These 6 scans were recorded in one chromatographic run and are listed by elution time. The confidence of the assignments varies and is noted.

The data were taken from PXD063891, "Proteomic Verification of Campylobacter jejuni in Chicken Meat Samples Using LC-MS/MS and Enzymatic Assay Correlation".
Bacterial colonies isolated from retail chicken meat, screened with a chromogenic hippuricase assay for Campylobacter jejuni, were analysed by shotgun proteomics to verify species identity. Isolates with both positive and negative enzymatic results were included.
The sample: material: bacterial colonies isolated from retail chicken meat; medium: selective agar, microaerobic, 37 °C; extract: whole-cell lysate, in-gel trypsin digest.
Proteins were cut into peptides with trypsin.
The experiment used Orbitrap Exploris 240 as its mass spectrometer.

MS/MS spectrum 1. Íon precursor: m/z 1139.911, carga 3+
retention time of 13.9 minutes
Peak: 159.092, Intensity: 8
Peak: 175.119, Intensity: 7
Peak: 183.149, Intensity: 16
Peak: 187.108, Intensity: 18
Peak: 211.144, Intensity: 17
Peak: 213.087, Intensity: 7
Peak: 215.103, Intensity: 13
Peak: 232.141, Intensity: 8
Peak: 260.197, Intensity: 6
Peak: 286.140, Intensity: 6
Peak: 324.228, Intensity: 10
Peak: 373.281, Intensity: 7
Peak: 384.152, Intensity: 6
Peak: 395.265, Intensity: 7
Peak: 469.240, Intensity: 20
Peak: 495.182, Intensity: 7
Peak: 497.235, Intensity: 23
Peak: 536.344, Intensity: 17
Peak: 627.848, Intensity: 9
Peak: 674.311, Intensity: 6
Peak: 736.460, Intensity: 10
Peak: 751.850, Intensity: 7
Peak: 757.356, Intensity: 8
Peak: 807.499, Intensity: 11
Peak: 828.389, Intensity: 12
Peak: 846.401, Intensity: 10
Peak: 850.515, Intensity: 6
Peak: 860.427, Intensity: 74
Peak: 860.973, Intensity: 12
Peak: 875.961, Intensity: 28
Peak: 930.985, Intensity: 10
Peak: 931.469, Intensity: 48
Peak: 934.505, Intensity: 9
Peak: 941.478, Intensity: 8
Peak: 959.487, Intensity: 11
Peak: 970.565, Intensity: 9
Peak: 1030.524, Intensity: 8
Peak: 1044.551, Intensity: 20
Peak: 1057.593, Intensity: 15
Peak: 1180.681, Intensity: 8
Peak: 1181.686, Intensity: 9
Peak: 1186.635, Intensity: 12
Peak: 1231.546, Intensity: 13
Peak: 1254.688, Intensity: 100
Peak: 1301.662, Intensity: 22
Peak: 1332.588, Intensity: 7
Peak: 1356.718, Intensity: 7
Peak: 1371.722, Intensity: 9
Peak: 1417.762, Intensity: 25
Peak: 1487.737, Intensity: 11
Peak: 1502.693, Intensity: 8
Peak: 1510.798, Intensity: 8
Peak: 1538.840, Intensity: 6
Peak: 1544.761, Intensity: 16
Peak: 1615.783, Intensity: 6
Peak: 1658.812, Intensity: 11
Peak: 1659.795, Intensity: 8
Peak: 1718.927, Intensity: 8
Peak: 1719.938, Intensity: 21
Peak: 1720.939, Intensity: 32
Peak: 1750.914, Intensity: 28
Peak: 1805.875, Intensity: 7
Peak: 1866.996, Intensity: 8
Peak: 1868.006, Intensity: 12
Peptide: ALMEAGTTAIAYETVQP(ox)DGGGLPLLAPMSEIAGR picked at isotope +1
Estimated confidence: 90%
Theoretical neutral mass: 3415.7003 Da; Measured neutral mass: 3416.711 Da (M+1 peak); Order not fixed by the main ion series: A1-A9, Y12-D18, G19-L22, P23-L24, P27-A32
Fragment assignments:
  175.119 y1
  232.141 y2
  860.427 y8
  931.469 y9
  1044.551 y10
  1254.688 y12
  627.848 y12^2
  1538.840 y16
  846.401 b9
  959.487 b10
  1030.524 b11
  757.356 b8-H2O
  828.389 b9-H2O
  941.478 b10-H2O
  324.228 int(LPL)
  395.265 int(PLLA)

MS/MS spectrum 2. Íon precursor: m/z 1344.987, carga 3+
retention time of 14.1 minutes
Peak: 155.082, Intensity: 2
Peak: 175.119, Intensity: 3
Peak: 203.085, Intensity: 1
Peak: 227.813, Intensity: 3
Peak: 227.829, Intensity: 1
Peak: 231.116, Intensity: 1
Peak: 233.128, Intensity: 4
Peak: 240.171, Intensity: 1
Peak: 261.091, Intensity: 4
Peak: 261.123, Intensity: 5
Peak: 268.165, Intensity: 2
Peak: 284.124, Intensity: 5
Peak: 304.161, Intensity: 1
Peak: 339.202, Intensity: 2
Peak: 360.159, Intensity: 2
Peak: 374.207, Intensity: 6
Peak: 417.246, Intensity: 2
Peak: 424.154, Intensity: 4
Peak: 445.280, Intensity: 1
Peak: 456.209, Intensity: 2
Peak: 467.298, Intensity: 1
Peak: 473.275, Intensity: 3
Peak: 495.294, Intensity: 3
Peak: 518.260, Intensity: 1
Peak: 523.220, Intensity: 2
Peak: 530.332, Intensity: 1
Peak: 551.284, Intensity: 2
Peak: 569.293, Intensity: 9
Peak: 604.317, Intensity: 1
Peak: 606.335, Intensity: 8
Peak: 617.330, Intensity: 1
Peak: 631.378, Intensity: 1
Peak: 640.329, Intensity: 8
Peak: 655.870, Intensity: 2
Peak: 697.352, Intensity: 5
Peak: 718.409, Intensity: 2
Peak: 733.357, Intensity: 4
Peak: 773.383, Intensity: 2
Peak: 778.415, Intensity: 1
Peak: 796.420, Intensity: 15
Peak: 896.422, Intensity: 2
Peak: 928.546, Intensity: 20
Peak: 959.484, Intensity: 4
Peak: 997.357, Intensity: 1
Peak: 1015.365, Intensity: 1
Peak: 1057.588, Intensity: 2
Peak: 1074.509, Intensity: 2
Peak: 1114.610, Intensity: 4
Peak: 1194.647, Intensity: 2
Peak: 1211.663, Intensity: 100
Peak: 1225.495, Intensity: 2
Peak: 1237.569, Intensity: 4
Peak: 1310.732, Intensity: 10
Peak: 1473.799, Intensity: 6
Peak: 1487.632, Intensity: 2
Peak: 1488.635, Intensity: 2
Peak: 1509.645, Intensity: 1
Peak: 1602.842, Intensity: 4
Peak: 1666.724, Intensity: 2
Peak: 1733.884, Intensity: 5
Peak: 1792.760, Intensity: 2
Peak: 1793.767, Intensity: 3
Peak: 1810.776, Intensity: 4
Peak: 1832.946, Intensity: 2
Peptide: VSDPGIAGVYDYGDEQGSP(ox)YLVMEYVPGEPLSTIIER picked at isotope +1
Estimated confidence: 70%
Lower-ranked matches: VSDPGIAGVYDYGDEQGSPYLVM(ox)EYVPGEPLSTIIER picked at isotope +1 (confidence 30%)
Same sequence; the site is what is uncertain.
Measured neutral mass: 4031.939 Da (M+1 peak)
Fragment assignments for the first candidate:
  175.119 y1
  304.161 y2
  417.246 y3
  530.332 y4
  631.378 y5
  718.409 y6
  928.546 y8
  1057.588 y9
  1114.610 y10
  1211.663 y11
  606.335 y11^2
  1310.732 y12
  655.870 y12^2
  1473.799 y13
  1602.842 y14
  1733.884 y15
  1832.946 y16
  456.209 b5
  569.293 b6
  640.329 b7
  697.352 b8
  796.420 b9
  959.484 b10
  1074.509 b11
  1237.569 b12
  1666.724 b16
  1810.776 b18
  1194.647 y11-NH3
  284.124 b3-H2O
  551.284 b6-H2O
  778.415 b9-H2O
  1792.760 b18-H2O
  155.082 int(PG)
  231.116 int(VM)
  261.091 int(ME)
  268.165 int(PGI)
  339.202 int(PGIA)
  360.159 int(VME)
  424.154 int(MEY)
  495.294 int(PGIAGV)
  523.220 int(VMEY)
  1793.767 b18-H2O isotope

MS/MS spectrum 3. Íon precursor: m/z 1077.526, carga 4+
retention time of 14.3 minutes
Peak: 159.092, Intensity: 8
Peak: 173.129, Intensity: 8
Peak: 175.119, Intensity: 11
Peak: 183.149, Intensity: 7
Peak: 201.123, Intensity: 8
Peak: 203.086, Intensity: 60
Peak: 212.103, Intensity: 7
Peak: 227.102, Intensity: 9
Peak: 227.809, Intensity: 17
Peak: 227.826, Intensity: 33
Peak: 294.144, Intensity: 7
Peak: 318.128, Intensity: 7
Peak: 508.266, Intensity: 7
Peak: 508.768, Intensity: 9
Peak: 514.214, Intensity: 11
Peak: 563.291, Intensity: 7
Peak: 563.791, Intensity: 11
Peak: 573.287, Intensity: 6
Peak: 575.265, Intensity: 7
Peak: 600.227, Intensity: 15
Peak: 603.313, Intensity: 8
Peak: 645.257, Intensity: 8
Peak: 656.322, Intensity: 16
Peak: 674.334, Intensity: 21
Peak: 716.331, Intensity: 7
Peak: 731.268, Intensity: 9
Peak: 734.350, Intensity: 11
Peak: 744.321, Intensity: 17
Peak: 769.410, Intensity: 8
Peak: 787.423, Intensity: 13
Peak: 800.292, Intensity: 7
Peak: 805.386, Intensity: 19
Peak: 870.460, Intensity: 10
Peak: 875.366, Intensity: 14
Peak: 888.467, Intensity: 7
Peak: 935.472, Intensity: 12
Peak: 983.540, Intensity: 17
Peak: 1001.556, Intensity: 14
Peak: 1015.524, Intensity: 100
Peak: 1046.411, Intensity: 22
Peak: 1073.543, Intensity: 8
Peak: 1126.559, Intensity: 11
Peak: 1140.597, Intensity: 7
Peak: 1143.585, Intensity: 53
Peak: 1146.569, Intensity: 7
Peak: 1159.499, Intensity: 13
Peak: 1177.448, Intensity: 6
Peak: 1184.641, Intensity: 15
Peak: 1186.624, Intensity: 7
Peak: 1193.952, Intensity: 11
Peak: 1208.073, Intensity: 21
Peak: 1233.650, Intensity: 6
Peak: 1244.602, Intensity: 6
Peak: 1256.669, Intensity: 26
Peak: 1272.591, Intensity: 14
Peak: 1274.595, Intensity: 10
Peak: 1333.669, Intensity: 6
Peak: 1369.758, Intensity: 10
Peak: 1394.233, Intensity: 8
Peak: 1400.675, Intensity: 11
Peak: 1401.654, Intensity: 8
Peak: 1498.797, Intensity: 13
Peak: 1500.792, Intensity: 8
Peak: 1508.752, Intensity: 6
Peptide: TTDVTGVITLPEGTEM(ox)VMPGDNTDMSVELIQPIAMEEGLR picked at isotope +1
Estimated confidence: 40%
Lower-ranked matches: TTDVTGVITLPEGTEMVM(ox)PGDNTDMSVELIQPIAMEEGLR picked at isotope +1 (confidence 40%); TTDVTGVITLPEGTEMVMPGDNTDM(ox)SVELIQPIAMEEGLR picked at isotope +1 (confidence 5%); none of these (confidence 15%)
Same sequence; the site is what is uncertain.
Measured neutral mass: 4306.075 Da (M+1 peak)
Fragment assignments for the first candidate:
  175.119 y1
  603.313 y5
  734.350 y6
  805.386 y7
  1015.524 y9
  508.266 y9^2
  1143.585 y10
  1256.669 y11
  1369.758 y12
  1498.797 y13
  1073.543 y19^2
  1208.073 y22^2
  318.128 b3
  575.265 b6
  674.334 b7
  787.423 b8
  888.467 b9
  1001.556 b10
  716.331 y6-H2O
  1126.559 y10-NH3
  563.291 y10-H2O^2
  563.791 y10-NH3^2
  656.322 b7-H2O
  769.410 b8-H2O
  870.460 b9-H2O
  983.540 b10-H2O
  173.129 int(VT-CO)
  201.123 int(VT)
  203.086 int(AM)
  227.102 int(PE)
  514.214 int(PEGTE)
  600.227 int(PGDNTD)
  508.768 y9^2 isotope

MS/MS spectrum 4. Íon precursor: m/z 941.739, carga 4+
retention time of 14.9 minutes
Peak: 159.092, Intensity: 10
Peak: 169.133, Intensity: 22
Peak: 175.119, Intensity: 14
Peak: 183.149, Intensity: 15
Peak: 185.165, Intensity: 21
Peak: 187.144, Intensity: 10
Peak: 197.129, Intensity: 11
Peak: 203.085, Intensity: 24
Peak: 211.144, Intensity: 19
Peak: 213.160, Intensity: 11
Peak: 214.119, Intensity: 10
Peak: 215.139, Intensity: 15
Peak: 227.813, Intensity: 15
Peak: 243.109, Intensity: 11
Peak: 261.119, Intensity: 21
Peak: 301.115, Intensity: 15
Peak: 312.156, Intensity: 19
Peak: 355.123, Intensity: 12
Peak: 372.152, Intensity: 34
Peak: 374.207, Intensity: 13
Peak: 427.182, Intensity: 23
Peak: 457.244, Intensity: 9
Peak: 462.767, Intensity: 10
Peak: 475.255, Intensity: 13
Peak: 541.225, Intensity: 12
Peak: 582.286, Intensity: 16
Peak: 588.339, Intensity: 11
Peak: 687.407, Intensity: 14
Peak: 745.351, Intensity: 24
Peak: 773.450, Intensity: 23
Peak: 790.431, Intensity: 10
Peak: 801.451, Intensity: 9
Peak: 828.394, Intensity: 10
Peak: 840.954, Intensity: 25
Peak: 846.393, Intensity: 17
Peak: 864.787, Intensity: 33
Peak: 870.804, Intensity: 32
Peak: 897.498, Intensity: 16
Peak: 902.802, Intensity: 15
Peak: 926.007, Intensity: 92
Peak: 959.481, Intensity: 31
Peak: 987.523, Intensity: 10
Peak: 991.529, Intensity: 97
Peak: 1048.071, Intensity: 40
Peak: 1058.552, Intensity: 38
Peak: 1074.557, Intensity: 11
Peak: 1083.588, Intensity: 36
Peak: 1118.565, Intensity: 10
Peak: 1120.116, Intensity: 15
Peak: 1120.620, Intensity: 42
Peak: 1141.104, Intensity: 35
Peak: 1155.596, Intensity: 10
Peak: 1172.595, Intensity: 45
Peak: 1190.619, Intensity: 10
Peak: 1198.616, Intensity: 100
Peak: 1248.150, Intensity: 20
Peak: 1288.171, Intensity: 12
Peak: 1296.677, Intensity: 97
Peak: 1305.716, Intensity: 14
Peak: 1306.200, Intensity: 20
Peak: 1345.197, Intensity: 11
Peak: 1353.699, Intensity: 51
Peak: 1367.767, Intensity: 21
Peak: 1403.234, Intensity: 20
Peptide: AN(deam)GQPLYTLVNPVDDALMGITHVLRGEDLLSSTPR
Estimated confidence: 80%
Lower-ranked matches: ANGQ(deam)PLYTLVNPVDDALMGITHVLRGEDLLSSTPR (confidence 20%)
Same sequence; the site is what is uncertain.
Measured neutral mass: 3762.927 Da
Fragment assignments for the first candidate:
  175.119 y1
  773.450 y7
  790.431 y14^2
  840.954 y15^2
  897.498 y16^2
  926.007 y17^2
  991.529 y18^2
  1048.071 y19^2
  1083.588 y20^2
  1141.104 y21^2
  1198.616 y22^2
  1248.150 y23^2
  1296.677 y24^2
  864.787 y24^3
  1353.699 y25^2
  902.802 y25^3
  1403.234 y26^2
  372.152 b4
  582.286 b6
  745.351 b7
  846.393 b8
  959.481 b9
  1058.552 b10
  1172.595 b11
  1288.171 y24-NH3^2
  355.123 b4-NH3
  828.394 b8-H2O
  169.133 int(PV-CO)
  183.149 int(PL-CO)
  185.165 int(LV-CO)
  187.144 int(TL-CO)
  197.129 int(PV)
  211.144 int(PL)
  213.160 int(LV)
  214.119 int(VN)
  215.139 int(TL)
  301.115 int(N(deam)GQ)
  312.156 int(PVD)
  374.207 int(PLY)
  427.182 int(PVDD)
  475.255 int(PLYT)
  588.339 int(PLYTL)
  687.407 int(PLYTLV)

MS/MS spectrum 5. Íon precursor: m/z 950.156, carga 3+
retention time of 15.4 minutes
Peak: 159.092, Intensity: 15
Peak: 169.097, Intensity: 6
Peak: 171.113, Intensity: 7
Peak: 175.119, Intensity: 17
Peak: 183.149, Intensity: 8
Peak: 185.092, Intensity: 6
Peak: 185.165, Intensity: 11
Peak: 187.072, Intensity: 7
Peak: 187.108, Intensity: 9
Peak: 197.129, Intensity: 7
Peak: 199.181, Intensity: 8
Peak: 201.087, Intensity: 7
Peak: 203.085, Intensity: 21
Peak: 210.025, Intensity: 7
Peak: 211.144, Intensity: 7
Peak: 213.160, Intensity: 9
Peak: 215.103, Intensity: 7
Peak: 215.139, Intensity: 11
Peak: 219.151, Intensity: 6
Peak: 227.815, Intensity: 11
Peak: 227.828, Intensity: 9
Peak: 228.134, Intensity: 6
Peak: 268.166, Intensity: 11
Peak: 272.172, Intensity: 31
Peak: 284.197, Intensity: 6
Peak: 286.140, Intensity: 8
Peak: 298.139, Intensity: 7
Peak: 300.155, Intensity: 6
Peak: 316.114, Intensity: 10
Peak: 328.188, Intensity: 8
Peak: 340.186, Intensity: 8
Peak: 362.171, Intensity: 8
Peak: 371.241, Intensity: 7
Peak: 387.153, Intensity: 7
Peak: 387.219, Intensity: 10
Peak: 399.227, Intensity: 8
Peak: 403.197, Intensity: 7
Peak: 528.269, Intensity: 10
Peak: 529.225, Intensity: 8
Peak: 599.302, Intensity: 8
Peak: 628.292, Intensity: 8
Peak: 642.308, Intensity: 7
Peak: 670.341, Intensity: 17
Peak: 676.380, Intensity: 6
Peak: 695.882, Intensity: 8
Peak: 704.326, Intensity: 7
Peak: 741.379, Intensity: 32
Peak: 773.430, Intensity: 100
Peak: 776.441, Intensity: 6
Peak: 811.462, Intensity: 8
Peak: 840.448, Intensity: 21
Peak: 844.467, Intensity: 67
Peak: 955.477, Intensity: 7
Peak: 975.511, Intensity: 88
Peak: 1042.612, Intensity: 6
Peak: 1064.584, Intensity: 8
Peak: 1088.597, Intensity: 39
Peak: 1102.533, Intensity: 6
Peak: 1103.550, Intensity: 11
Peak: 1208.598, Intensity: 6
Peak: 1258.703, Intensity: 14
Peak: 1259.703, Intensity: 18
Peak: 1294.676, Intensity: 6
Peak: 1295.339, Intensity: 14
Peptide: IVDAEAAAVDFVDGAEGLLM(ox)APAYAVPR picked at isotope +1
Estimated confidence: 90%
Theoretical neutral mass: 2846.4160 Da; Measured neutral mass: 2847.446 Da (M+1 peak); Order not fixed by the main ion series: I1-V2, V12-M20, A23-A25
Fragment assignments:
  175.119 y1
  272.172 y2
  371.241 y3
  676.380 y6
  773.430 y7
  387.219 y7^2
  844.467 y8
  213.160 b2
  328.188 b3
  399.227 b4
  528.269 b5
  599.302 b6
  670.341 b7
  741.379 b8
  840.448 b9
  955.477 b10
  1102.533 b11
  185.165 a2
  169.097 int(AP)
  171.113 int(AV)
  187.072 int(DA)
  187.108 int(VD-CO)
  197.129 int(VP)
  201.087 int(AE)
  215.103 int(VD)
  268.166 int(AVP)
  284.197 int(GLL)
  286.140 int(VDA)
  300.155 int(EGL)
  316.114 int(DAE)
  362.171 int(VDF)
  387.153 int(DAEA)
  403.197 int(APAY)

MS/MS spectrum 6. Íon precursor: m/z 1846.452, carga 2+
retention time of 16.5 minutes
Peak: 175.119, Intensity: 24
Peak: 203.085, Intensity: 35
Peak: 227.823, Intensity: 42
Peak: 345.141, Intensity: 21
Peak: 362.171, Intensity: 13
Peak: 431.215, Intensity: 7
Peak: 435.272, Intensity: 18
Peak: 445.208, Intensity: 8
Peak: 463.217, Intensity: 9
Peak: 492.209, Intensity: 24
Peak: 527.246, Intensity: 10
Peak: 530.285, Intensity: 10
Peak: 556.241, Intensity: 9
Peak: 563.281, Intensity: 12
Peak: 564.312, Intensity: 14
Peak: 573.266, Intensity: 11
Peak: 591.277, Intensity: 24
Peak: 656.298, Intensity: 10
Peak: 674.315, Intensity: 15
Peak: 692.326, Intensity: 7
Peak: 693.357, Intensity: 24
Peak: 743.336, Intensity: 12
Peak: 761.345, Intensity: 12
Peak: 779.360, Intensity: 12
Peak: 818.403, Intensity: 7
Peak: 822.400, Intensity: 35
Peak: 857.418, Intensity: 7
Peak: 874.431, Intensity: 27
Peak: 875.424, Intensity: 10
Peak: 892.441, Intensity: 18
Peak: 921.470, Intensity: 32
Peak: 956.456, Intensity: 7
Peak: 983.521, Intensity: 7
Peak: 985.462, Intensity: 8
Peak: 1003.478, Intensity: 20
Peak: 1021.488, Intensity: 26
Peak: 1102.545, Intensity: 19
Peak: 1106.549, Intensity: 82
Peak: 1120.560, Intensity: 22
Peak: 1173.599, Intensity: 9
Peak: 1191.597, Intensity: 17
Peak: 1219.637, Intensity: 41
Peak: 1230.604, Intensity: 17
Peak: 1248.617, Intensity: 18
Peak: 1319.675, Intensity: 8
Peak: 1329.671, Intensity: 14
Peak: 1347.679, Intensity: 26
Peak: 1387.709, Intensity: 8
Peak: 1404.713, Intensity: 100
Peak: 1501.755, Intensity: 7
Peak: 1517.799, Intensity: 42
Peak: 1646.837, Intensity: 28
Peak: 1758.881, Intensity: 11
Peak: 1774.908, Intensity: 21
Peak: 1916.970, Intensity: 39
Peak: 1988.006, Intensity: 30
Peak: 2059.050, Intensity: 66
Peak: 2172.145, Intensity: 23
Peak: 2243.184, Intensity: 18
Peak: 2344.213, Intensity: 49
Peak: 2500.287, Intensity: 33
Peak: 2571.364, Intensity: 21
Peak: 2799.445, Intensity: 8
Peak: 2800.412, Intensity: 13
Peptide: TQDFVTSLEVAGVTAIAAAAQEIGQLGQVEEELFR picked at isotope +1
Estimated confidence: 50%
Lower-ranked matches: TQDFVTSLEVAGVTAIAAAAQELGQLGQVEEEIFR picked at isotope +1 (confidence 50%)
Leucine and isoleucine cannot be told apart here.
Measured neutral mass: 3690.889 Da (M+1 peak)
Fragment assignments for the first candidate:
  175.119 y1
  435.272 y3
  564.312 y4
  693.357 y5
  822.400 y6
  921.470 y7
  1106.549 y9
  1219.637 y10
  1404.713 y12
  1517.799 y13
  1646.837 y14
  1988.006 y18
  2059.050 y19
  2172.145 y20
  2243.184 y21
  2500.287 y24
  2571.364 y25
  2799.445 y27
  345.141 b3
  492.209 b4
  591.277 b5
  692.326 b6
  779.360 b7
  892.441 b8
  1021.488 b9
  1120.560 b10
  1191.597 b11
  1248.617 b12
  1347.679 b13
  1774.908 b18
  2344.213 b24
  573.266 b5-H2O
  674.315 b6-H2O
  761.345 b7-H2O
  874.431 b8-H2O
  875.424 b8-NH3
  1003.478 b9-H2O
  1102.545 b10-H2O
  1230.604 b12-H2O
  1329.671 b13-H2O
  1501.755 b15-H2O
  563.281 a5
  362.171 int(DFV)
  431.215 int(TSLE)
  463.217 int(DFVT)